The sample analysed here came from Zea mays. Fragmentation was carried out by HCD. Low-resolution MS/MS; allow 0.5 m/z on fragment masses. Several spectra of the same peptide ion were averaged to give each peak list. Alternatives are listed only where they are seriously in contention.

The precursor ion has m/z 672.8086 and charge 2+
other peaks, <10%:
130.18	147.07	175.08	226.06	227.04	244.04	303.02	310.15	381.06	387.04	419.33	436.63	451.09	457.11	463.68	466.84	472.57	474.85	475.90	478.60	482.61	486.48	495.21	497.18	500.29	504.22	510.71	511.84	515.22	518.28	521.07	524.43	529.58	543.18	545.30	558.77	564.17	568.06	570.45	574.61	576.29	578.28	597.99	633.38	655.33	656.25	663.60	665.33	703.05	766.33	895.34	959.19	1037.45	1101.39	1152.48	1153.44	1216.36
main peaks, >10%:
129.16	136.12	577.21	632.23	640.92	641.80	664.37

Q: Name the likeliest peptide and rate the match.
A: KDAAESTM(ox)NAYK (99%)

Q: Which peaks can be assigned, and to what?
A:
129.16: y(1)-H2O
136.12: imm(Y)
147.07: y(1)
226.06: b(2)-H2O
244.04: b(2)
310.15: y(2)
381.06: y(3)
495.21: y(4)
497.18: b(5)-H2O
515.22: b(5)
1101.39: y(10)
1216.36: y(11)

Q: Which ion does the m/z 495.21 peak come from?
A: The signal at m/z 495.21 corresponds to y(4), namely the last 4 residues (NAYK), charge 1+.

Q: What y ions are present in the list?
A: y1, y2, y3, y4, y10 and y11.